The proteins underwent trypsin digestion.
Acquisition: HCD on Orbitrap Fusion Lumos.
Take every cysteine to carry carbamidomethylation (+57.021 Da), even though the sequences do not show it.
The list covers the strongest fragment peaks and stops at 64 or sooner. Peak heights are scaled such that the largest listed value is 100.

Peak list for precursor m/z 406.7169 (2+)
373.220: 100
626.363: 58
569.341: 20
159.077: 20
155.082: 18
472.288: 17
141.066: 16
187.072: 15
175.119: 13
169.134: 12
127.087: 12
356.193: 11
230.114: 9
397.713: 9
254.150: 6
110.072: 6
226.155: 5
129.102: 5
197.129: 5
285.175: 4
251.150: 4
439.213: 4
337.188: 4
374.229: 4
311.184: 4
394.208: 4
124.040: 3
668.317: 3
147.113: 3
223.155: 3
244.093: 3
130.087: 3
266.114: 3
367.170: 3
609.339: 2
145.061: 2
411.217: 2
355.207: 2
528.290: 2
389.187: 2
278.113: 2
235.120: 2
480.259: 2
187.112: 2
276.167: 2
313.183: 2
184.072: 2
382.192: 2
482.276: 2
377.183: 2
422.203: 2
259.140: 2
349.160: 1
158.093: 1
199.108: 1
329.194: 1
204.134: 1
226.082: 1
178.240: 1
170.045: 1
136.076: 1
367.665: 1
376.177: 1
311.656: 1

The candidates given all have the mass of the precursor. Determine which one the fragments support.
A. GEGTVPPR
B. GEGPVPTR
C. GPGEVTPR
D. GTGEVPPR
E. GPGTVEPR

B, i.e. GEGPVPTR. b and y ions matched in the spectrum: 6 for A, 9 for B, 4 for C, 2 for D and 2 for E.

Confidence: near certain, 99%
Fragment matches: y3 at 373.220, y6 at 626.363, y5 at 569.341, a2 at 159.077, GP internal at 155.082, y4 at 472.288, b2 at 187.072, y1 at 175.119, PV-CO internal at 169.134, GP-CO internal at 127.087, y3-NH3 at 356.193, precursor-H2O 2+ at 397.713, GPV internal at 254.150, PV internal at 197.129, y5 2+ at 285.175, b3 at 244.093, y6-NH3 at 609.339, y3-H2O at 355.207, y2 at 276.167, b5-H2O at 422.203, y2-NH3 at 259.140, y1-NH3 at 158.093, PT internal at 199.108, b3-H2O at 226.082